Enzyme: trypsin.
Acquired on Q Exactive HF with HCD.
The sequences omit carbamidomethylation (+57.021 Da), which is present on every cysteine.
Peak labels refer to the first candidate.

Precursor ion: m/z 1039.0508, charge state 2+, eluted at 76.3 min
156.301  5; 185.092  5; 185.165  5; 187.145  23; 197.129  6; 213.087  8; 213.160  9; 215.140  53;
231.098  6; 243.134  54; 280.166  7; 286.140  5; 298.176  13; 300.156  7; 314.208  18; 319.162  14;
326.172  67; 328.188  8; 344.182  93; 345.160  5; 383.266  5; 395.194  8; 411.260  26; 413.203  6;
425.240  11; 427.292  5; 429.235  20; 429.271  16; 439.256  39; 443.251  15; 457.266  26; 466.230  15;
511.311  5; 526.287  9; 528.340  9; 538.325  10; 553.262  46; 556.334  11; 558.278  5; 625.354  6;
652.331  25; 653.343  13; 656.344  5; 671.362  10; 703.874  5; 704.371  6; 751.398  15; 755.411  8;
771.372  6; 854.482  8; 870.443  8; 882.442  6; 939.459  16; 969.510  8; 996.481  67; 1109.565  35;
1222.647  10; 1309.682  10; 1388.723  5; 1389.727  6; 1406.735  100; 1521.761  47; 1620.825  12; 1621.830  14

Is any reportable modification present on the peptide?
No, nothing to report.

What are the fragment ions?
185.092 int. PS, 185.165 int. LV-CO, 213.087 int. DP, 213.160 int. LV, 215.140 a2, 231.098 int. ET, 243.134 b2, 280.166 int. PSL-H2O, 298.176 int. PSL, 314.208 int. TLV, 319.162 y3, 326.172 b3-H2O, 328.188 int. LVD, 344.182 b3, 345.160 int. GGMV, 411.260 int. PSLI, 413.203 int. DPSL, 425.240 int. LVDP, 429.235 int. TLVD, 429.271 a4, 439.256 b4-H2O, 443.251 int. ETLV, 457.266 b4, 466.230 y4, 528.340 a5, 538.325 b5-H2O, 553.262 y5, 556.334 b5, 652.331 y6, 671.362 b6, 703.874 y14++, 704.371 y14++ iso1, 751.398 y7, 882.442 y8, 939.459 y9, 996.481 y10, 1109.565 y11, 1222.647 y12, 1309.682 y13, 1388.723 y14-H2O, 1389.727 y14-H2O iso1, 1406.735 y14, 1521.761 y15, 1620.825 y16, 1621.830 y16 iso1

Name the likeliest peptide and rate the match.
LETLVDPSLIGGMVVSFGDK - secure

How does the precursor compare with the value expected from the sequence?
Against the calculated m/z of 1039.0479, the error is +2.8 ppm.

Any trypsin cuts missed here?
No.

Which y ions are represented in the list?
y3, y4, y5, y6, y7, y8, y9, y10, y11, y12, y13, y14, y15 and y16.

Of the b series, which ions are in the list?
b2, b3, b4, b5 and b6.